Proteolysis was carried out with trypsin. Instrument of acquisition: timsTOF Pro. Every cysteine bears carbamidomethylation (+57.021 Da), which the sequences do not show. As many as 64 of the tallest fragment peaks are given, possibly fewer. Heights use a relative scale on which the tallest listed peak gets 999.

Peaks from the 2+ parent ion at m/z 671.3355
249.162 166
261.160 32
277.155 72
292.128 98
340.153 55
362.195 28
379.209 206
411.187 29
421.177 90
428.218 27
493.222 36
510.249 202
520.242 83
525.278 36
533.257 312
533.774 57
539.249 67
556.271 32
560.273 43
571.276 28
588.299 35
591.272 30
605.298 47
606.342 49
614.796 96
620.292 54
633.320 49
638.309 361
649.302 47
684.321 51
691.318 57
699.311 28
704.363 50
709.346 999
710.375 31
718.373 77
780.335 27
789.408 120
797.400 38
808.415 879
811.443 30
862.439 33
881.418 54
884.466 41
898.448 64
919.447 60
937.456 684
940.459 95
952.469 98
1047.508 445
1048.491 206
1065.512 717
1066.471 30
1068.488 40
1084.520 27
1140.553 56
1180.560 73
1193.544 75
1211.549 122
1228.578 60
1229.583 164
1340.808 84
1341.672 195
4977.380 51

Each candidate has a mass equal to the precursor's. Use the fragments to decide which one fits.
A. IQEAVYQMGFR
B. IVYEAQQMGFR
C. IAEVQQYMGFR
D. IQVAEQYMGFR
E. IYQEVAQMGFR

Final answer: E, IYQEVAQMGFR. Matches (b and y ions) = 6 for A, 6 for B, 4 for C, 4 for D and 13 for E.

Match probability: 0.99
Interpreted peaks:
249.162,a2
277.155,b2
292.128,int. YQ
379.209,y3
428.218,int. QEVA
493.222,y4-NH3
510.249,y4
520.242,int. YQEV
533.257,y9(2+)
614.796,y10(2+)
633.320,b5
638.309,y5
704.363,b6
709.346,y6
808.415,y7
919.447,y8-H2O
937.456,y8
1047.508,y9-H2O
1048.491,y9-NH3
1065.512,y9
1211.549,y10-NH3
1228.578,y10